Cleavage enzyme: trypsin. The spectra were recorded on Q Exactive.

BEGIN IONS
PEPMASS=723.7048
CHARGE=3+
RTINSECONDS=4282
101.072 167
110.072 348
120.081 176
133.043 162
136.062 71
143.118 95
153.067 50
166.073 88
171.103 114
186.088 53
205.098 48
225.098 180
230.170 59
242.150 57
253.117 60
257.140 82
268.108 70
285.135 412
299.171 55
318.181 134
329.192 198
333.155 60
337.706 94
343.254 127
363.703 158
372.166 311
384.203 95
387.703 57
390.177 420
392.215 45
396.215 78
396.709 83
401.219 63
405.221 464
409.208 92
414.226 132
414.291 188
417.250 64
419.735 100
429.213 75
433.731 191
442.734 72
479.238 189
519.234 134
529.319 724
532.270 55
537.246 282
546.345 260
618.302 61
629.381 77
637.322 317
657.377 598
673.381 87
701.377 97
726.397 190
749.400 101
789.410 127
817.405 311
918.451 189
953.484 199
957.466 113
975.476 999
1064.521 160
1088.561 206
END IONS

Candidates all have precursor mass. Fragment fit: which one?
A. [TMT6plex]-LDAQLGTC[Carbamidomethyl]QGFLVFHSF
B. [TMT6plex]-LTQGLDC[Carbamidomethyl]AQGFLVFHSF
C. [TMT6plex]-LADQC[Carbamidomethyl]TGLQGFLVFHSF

Choice C ([TMT6plex]-LADQC[Carbamidomethyl]TGLQGFLVFHSF).

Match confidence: 99%
Marked peaks: 101.072 Imm-Q | 110.072 Imm-H | 120.081 Imm-F | 133.043 Imm-C(cam) | 186.088 internal QG | 205.098 internal GF | 225.098 internal HS | 230.170 cleaved tag | 242.150 internal LQ | 253.117 y2 | 257.140 internal FH-CO | 285.135 internal FH | 299.171 internal GLQ | 318.181 internal GFL | 333.155 internal QGF | 343.254 b1 | 372.166 y3-H2O | 384.203 internal VFH | 390.177 y3 | 414.291 b2 | 417.250 internal GFLV | 519.234 y4-H2O | 529.319 b3 | 532.270 y9-H2O^2 | 537.246 y4 | 618.302 y5-H2O | 629.381 a4 | 657.377 b4 | 749.400 y6 | 789.410 a5 | 817.405 b5 | 918.451 b6 | 953.484 y8 | 957.466 b7-H2O | 975.476 b7 | 1064.521 y9-NH3 | 1088.561 b8